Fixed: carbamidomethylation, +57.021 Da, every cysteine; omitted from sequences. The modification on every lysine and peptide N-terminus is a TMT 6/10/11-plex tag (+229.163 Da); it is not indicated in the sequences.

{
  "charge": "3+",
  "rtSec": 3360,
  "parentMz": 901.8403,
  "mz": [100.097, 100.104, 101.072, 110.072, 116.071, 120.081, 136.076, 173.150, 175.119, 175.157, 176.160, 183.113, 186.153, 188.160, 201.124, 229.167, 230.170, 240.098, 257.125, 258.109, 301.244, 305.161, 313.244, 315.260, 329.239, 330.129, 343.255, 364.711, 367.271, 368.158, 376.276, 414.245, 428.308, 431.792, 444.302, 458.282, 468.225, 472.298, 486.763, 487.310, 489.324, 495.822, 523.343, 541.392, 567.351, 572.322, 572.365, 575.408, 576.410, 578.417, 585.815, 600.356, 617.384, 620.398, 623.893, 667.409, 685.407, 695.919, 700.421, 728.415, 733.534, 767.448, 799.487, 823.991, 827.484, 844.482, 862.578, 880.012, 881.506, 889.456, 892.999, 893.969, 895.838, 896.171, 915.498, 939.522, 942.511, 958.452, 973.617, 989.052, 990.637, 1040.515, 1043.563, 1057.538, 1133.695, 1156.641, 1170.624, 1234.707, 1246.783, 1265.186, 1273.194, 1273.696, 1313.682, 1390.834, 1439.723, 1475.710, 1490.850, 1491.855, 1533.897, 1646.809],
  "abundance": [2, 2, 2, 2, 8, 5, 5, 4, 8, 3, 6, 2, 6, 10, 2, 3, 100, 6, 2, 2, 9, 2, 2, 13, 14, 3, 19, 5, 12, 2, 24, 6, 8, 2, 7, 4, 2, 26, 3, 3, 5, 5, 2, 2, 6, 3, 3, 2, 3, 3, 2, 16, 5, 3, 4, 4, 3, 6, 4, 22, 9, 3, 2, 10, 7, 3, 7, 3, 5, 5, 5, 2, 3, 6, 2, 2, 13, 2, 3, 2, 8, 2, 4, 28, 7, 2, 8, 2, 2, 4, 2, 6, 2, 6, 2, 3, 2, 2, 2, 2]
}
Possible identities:
1) LEQQVDDLE(me)GSLE(me)QEKK (highly likely, 90%)
Mods: methylation on E9 and methylation on E13 | Elemental formula: C109[13C]12H202N25[15N]3O40 | Intensity explained: 67% | Neutral mass: 2702.499 Da
Assignments:
  376.276 y1
  733.534 y2
  367.271 y2²⁺
  862.578 y3
  431.792 y3²⁺
  990.637 y4
  495.822 y4²⁺
  1133.695 y5
  567.351 y5²⁺
  1246.783 y6
  623.893 y6²⁺
  667.409 y7²⁺
  1390.834 y8
  695.919 y8²⁺
  1533.897 y9
  767.448 y9²⁺
  823.991 y10²⁺
  881.506 y11²⁺
  343.255 b1
  472.298 b2
  600.356 b3
  728.415 b4
  827.484 b5
  942.511 b6
  1057.538 b7
  1170.624 b8
  1313.682 b9
  973.617 y4-NH3
  487.310 y4-NH3²⁺
  1040.515 b7-NH3
  1439.723 b11-H2O
  315.260 a1
  444.302 a2
  572.365 a3
  700.421 a4
  799.487 a5
  895.838 precursor-H2O³⁺
  896.171 precursor-NH3³⁺
  183.113 int. SL-H2O
  201.124 int. SL
  240.098 int. EQ-H2O
  257.125 int. QQ
  258.109 int. EQ
  330.129 int. VDD
  101.072 Q immonium
  230.170 intact tag

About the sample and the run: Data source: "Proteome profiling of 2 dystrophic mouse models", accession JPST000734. Taxonomy: Mus musculus. Cleavage enzyme: trypsin. The instrument in this experiment was Q Exactive; ions were fragmented by HCD.